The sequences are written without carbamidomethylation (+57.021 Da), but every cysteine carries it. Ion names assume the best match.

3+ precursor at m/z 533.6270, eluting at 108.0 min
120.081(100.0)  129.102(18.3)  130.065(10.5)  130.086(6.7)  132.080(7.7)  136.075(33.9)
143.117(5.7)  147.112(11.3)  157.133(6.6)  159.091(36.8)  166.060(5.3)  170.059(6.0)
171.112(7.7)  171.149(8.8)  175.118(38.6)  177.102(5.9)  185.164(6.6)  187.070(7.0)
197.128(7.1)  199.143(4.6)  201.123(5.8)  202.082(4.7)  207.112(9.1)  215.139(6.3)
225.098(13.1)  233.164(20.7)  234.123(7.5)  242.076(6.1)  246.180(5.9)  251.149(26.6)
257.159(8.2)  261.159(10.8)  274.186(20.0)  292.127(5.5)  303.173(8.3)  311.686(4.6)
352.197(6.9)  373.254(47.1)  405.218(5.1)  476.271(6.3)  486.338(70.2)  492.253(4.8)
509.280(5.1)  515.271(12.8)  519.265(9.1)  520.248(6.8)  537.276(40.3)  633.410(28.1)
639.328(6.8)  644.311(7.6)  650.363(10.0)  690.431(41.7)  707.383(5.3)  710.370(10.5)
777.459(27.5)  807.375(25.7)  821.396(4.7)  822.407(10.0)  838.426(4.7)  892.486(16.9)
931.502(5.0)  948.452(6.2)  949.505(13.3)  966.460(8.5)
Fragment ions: 175.118 (y1); 274.186 (y2); 373.254 (y3); 486.338 (y4); 633.410 (y5); 690.431 (y6); 777.459 (y7); 892.486 (y8); 949.505 (y9); 251.149 (b2); 352.197 (b3); 537.276 (b5); 650.363 (b6); 707.383 (b7); 822.407 (b8); 966.460 (b10); 257.159 (y2-NH3); 931.502 (y9-H2O); 405.218 (b4-H2O); 519.265 (b5-H2O); 520.248 (b5-NH3); 948.452 (b10-H2O); 509.280 (a5); 143.117 (internal LG-CO); 171.112 (internal LG); 171.149 (internal VV-CO); 199.143 (internal VV); 233.164 (internal FL-CO); 261.159 (internal FL); 292.127 (internal SGF); 120.081 (imm F)
Peptide: LHTANLGDSGFLVVR
Chance of being right: 0.99
Could also be: none close
Mods: none; Elemental formula: C71H115N21O21; Explained intensity: 66%; Cleavages seen: 12 of 14; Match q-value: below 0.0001; Precursor neutral mass: 1597.859 Da

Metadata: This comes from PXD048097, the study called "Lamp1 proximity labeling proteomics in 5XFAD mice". Derived from Mus musculus. Experimental condition: treatment: proximity labeling with Lamp1 bait. Enzyme: trypsin. The spectra come from Q Exactive, and fragmentation was by HCD.